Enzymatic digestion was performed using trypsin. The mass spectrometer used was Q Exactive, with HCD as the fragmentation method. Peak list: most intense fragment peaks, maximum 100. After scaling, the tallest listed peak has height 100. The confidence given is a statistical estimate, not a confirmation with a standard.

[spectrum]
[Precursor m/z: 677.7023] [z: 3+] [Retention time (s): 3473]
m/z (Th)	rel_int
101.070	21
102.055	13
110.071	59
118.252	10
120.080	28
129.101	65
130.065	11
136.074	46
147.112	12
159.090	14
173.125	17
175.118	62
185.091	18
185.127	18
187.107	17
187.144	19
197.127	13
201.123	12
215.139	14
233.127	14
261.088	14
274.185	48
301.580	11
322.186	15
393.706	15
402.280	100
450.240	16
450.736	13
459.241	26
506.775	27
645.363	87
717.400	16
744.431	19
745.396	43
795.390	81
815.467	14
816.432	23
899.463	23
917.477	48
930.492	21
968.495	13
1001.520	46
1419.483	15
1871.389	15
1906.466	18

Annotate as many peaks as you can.
y1	147.112
y3	402.280
y6	645.363
y7	744.431
y8	815.467
y9	930.492
y10	1001.520
b6	745.396
b7	816.432
b8	917.477
b8++	459.241
y1-H2O	129.101
b8-H2O	899.463
b8-H2O++	450.240
b9-H2O++	506.775
a6	717.400
SP internal	185.091
LA internal	185.127
TL-CO internal	187.144
TL-H2O internal	197.127
TL internal	215.139
imm(Q)	101.070
imm(Y)	136.074

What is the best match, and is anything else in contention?
LRQSPYATLADAVGADVRK
ID confidence: confident, 99%

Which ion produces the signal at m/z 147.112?
Ion: y1. m/z: 147.112. Corresponds to the last residue (K), charge 1+.

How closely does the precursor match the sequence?
The theoretical m/z is 677.7042, which gives an error of -2.9 ppm.

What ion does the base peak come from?
The identity of the m/z 402.280 peak is y3: the last 3 residues (VRK), charge 1+.

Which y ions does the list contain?
y1, y3, y6, y7, y8, y9 and y10.